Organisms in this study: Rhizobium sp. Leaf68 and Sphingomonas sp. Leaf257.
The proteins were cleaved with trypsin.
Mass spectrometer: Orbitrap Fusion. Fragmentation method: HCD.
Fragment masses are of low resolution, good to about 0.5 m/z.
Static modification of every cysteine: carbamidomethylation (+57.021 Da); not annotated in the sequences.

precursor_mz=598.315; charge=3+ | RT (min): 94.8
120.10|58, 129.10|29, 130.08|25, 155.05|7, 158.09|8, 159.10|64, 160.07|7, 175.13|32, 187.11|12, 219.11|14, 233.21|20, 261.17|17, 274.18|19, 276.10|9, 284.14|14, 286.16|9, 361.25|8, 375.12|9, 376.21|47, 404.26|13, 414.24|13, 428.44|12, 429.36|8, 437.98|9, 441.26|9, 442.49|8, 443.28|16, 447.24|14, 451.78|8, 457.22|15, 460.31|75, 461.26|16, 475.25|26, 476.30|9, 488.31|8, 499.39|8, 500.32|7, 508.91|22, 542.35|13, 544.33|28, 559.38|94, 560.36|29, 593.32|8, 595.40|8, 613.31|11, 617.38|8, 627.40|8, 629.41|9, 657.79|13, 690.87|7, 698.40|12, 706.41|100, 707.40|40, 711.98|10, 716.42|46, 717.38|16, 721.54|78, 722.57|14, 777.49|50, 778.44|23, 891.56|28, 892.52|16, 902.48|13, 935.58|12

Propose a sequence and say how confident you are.
AGFKAPGSWNAFVWVR - 0.99

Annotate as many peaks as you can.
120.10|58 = imm. F, 129.10|29 = b2, 130.08|25 = unknown, 155.05|7 = unknown, 158.09|8 = y1-NH3, 159.10|64 = imm. W, 160.07|7 = unknown, 175.13|32 = y1, 187.11|12 = unknown, 219.11|14 = unknown, 233.21|20 = unknown, 261.17|17 = unknown, 274.18|19 = y2, 276.10|9 = b3, 284.14|14 = unknown, 286.16|9 = unknown, 361.25|8 = unknown, 375.12|9 = unknown, 376.21|47 = unknown, 404.26|13 = b4, 414.24|13 = unknown, 428.44|12 = unknown, 429.36|8 = unknown, 437.98|9 = unknown, 441.26|9 = unknown, 442.49|8 = unknown, 443.28|16 = unknown, 447.24|14 = unknown, 451.78|8 = b9²⁺, 457.22|15 = unknown, 460.31|75 = y3, 461.26|16 = y3 13C, 475.25|26 = b5, 476.30|9 = b5 13C, 488.31|8 = unknown, 499.39|8 = unknown, 500.32|7 = unknown, 508.91|22 = b10²⁺, 542.35|13 = y4-NH3, 544.33|28 = b11²⁺ or a6, 559.38|94 = y4, 560.36|29 = y4 13C, 593.32|8 = unknown, 595.40|8 = unknown, 613.31|11 = unknown, 617.38|8 = unknown, 627.40|8 = unknown, 629.41|9 = b7, 657.79|13 = unknown, 690.87|7 = unknown, 698.40|12 = b8-H2O, 706.41|100 = y5, 707.40|40 = y5 13C, 711.98|10 = unknown, 716.42|46 = b8, 717.38|16 = b8 13C, 721.54|78 = unknown, 722.57|14 = unknown, 777.49|50 = y6, 778.44|23 = y6 13C, 891.56|28 = y7, 892.52|16 = y7 13C, 902.48|13 = b9, 935.58|12 = unknown

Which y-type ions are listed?
y1, y2, y3, y4, y5, y6 and y7.

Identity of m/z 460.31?
The ion y3 accounts for m/z 460.31: the last 3 residues (WVR), charge 1+.

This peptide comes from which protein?
TonB-dependent receptor (NS319_01570, A0A147I7B7, Sphingomonas sanguinis), residues 760 to 775; it is shared, with other genes numbering 4.